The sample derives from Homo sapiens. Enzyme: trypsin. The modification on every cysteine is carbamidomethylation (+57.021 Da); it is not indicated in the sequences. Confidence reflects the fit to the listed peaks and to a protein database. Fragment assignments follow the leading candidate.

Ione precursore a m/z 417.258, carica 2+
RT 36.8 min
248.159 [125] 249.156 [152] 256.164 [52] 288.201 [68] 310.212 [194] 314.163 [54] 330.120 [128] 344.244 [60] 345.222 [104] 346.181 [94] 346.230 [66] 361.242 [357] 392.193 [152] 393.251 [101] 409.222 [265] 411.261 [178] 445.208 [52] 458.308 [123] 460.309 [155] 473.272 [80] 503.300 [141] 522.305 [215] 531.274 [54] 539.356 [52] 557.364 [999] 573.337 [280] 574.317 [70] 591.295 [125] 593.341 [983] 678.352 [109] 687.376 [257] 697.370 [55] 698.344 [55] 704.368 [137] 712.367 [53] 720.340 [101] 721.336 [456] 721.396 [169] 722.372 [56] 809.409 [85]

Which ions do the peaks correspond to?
{"y2": 248.159, "y3": 361.242, "y4": 460.309, "y5": 557.364, "b4": 473.272, "y5-H2O": 539.356, "a2": 249.156, "int(PVL)": 310.212}

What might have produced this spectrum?
  LYPVLTK (confidence 0.98)

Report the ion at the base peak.
m/z 557.364 is identified as y5, representing the last 5 residues (PVLTK), charge 1+.

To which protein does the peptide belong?
Peroxisomal membrane protein 2 (PXMP2, Q9NR77), residues 31 to 37.